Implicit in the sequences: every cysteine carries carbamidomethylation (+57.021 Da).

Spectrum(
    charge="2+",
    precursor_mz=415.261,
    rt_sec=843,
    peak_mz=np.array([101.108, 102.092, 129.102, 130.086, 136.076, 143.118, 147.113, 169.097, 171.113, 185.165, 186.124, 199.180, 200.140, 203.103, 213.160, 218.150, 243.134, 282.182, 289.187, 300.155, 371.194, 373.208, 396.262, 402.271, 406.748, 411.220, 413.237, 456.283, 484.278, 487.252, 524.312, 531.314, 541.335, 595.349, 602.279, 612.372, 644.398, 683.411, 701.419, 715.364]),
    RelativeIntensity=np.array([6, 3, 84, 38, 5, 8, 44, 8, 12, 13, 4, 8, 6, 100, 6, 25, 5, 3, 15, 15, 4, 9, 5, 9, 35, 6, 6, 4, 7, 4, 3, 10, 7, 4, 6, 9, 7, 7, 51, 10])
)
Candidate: KGIELAAK (prob. 99%)
Mods: none; Chemical formula: C37H68N10O11; Calculated monoisotopic mass: 828.5069 Da; Order taken from the database: none
Interpreted peaks:
mz,ion
147.11,y1
218.15,y2
289.19,y3
402.27,y4
531.31,y5
644.40,y6
701.42,y7
186.12,b2
541.34,b5
612.37,b6
683.41,b7
129.10,y1-H2O
130.09,y1-NH3
200.14,y2-H2O
169.10,b2-NH3
282.18,b3-NH3
411.22,b4-NH3
524.31,b5-NH3
595.35,b6-NH3
101.11,a1
406.75,p-NH3 2+
143.12,int GI-CO
171.11,int GI
243.13,int IE
300.16,int GIE
413.24,int GIEL

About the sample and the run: Digestion was done with trypsin. The mass spectrometer used was Q Exactive HF, with HCD as the fragmentation method.